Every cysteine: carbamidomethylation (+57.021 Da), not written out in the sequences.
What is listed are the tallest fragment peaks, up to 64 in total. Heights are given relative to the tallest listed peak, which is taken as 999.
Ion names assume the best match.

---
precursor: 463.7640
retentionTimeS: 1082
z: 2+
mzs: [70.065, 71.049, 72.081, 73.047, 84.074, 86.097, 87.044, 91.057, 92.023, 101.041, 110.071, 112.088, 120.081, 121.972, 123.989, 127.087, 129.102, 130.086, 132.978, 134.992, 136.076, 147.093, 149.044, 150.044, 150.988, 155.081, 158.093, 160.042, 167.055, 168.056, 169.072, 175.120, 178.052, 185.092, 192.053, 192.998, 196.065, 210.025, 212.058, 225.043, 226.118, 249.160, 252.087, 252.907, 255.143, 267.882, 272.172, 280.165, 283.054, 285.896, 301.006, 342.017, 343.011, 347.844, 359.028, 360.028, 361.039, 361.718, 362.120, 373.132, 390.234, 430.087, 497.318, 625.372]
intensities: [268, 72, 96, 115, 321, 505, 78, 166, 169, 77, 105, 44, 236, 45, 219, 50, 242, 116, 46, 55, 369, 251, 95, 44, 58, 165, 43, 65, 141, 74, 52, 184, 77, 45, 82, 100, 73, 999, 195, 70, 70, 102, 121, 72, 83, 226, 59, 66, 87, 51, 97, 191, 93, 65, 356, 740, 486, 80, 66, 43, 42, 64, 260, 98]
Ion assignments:
175.120: y1 +R
272.172: y2 +P
497.318: y4 +PK
249.160: y4++
625.372: y6 +GA
361.718: y7++ +P
390.234: y8++ +G
158.093: y1-NH3
255.143: y2-NH3
70.065: imm. P
112.088: imm. R-NH3
120.081: imm. F
Best hit: FGPGAPKPR (probable, 90%)
Modified residues: none | Formula: C43H67N13O10 | Calculated monoisotopic mass: 925.5134 Da | Explained intensity: 15% | Protein match: Cholesterol 24-hydroxylase (Cyp46a1, Q9WVK8) | Residues: 416-424 | Species: Mus musculus | Stretches of unproven order: G4-A5, P6-K7

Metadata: The sample comes from Mus musculus. The sample: strain: C57BL/6J; material: brain extracellular vesicles. Enzyme used for proteolysis: trypsin. Source instrument: Q Exactive HF.